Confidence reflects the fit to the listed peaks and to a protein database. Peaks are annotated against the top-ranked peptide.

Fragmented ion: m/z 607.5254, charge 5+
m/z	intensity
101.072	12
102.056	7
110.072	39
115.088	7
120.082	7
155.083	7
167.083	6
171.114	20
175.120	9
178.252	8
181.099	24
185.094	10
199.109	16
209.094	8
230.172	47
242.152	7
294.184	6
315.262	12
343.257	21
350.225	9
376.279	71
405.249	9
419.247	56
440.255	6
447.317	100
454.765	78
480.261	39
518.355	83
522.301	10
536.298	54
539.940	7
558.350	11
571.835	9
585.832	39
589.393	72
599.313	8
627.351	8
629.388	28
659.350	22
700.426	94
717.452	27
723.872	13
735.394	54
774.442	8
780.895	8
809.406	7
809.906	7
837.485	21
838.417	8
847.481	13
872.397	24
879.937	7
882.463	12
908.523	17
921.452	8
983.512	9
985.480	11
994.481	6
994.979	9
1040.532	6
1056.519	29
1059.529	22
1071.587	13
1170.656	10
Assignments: 376.28: y1 +K(tmt), 447.32: y2 +A, 518.36: y3 +A, 589.39: y4 +A, 717.45: y5 +Q, 343.26: b1 +(tmt)-I, 558.35: b4 +AGS, 629.39: b5 +A, 700.43: b6 +A, 837.49: b7 +H, 419.25: b7^2, 908.52: b8 +A, 454.77: b8^2, 1071.59: b9 +Y, 536.30: b9^2, 1170.66: b10 +V, 585.83: b10^2, 659.35: b11^2 +M(ox), 723.87: b12^2 +E, 780.90: b13^2 +N, 809.41: b14^2 +G, 994.48: b18-H2O^2, 994.98: b18-NH3^2, 315.26: a1, 171.11: int PT-CO, 181.10: int PT-H2O, 199.11: int PT, 242.15: int IQ, 440.26: int PTIQ, 101.07: Imm-Q, 102.06: Imm-E, 110.07: Imm-H, 230.17: intact tag, 809.91: b14^2 13C
Best candidate: (tmt)-IAGSAAHAYVM(ox)ENGGTTEPTIQAAAK(tmt) (confidence 99%)
Mods: a TMT 6/10/11-plex tag on the N-terminus, oxidation on M11 and a TMT 6/10/11-plex tag on K26 | Formula: C125[13C]8H215N33[15N]2O43S | Monoisotopic mass: 3032.5643 Da | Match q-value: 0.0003 | Source protein: Urocanate reductase (Dhaf_4309, B8FUP4) | Neutral mass: 3032.591 Da

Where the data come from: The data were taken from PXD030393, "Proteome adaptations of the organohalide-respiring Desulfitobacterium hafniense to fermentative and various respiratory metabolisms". The sample was obtained from Desulfitobacterium hafniense DCB-2. Sample details: strain: DCB-2; material: cells; extract: OFF-Gel peptide fraction; fraction: 05. The peptides come from proteins digested with trypsin. How were the spectra acquired? On Orbitrap Fusion Lumos, using HCD.